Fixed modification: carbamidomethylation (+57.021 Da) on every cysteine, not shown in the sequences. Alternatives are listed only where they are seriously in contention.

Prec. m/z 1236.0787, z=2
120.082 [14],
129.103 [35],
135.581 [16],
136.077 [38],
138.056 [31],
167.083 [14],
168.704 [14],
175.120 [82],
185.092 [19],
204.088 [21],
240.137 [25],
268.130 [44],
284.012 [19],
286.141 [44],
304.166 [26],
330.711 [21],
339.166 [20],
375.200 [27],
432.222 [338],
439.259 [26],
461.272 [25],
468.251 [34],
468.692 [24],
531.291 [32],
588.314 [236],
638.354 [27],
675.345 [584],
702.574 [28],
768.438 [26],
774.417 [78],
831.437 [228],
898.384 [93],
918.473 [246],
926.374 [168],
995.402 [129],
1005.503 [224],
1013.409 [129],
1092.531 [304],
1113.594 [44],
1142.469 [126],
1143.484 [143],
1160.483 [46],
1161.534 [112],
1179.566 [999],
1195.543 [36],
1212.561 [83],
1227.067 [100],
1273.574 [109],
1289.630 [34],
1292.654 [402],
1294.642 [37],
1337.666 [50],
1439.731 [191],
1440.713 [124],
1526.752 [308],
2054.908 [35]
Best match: (+42.01)-CLAPSTLCSFISSSSGVSGVGAER (fairly confident, 90%)
Calculated mass: 2470.1468 Da
Precursor error: -1.6 ppm
Explained intensity: 69%
Cleavages seen: 16 of 23
Taxon: Homo sapiens
Annotation: 120.08: imm F, 167.08: int. PS-18, 175.12: y1, 185.09: int. PS, 268.13: int. PST-18, 286.14: int. PST, 304.17: y2, 375.20: y3, 432.22: y4, 531.29: y5, 588.31: y6, 675.35: y7, 774.42: y8, 831.44: y9, 918.47: y10, 1005.50: y11, 1092.53: y12, 1179.57: y13, 1292.65: y14, 1439.73: y15, 1526.75: y16

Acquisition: The sample was prepared from Homo sapiens. Fragment ions were generated by HCD.